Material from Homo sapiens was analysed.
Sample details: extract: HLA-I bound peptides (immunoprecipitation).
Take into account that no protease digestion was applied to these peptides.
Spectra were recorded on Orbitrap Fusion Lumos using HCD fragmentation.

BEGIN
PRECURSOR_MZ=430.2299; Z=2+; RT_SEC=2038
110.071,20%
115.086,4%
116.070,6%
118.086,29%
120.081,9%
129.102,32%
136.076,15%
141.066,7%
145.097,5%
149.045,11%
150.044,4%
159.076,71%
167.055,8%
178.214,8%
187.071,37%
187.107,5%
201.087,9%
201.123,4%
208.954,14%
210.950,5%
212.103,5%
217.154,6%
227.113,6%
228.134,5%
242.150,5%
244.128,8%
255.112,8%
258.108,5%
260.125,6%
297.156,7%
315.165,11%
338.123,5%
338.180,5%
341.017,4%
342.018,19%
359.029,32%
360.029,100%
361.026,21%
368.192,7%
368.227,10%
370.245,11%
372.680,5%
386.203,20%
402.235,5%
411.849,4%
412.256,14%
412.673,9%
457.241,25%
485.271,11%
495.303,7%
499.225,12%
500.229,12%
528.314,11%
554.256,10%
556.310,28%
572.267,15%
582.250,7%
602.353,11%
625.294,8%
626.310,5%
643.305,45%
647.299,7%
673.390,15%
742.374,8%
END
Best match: DAADKAAVV
Confidence: 0.98
Competing matches: none in contention
Mods: none
Molecular formula: C36H62N10O14
Theoretical neutral mass: 858.4447 Da
Mass error: +0.6 ppm
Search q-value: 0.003
Taxon: Homo sapiens
Precursor neutral mass: 858.445 Da
Order not fixed by the main ion series: D1-A2, D4-A6
Fragment assignments:
* 118.086 = y(1)
* 159.076 = a(2)
* 187.071 = b(2)
* 217.154 = y(2)
* 242.150 = internal AAV
* 258.108 = b(3)
* 315.165 = internal ADK
* 370.245 = internal KAAV
* 386.203 = internal AADK
* 554.256 = b(6)-H2O
* 572.267 = b(6)
* 602.353 = y(6)
* 625.294 = b(7)-H2O
* 643.305 = b(7)
* 673.390 = y(7)
* 742.374 = b(8)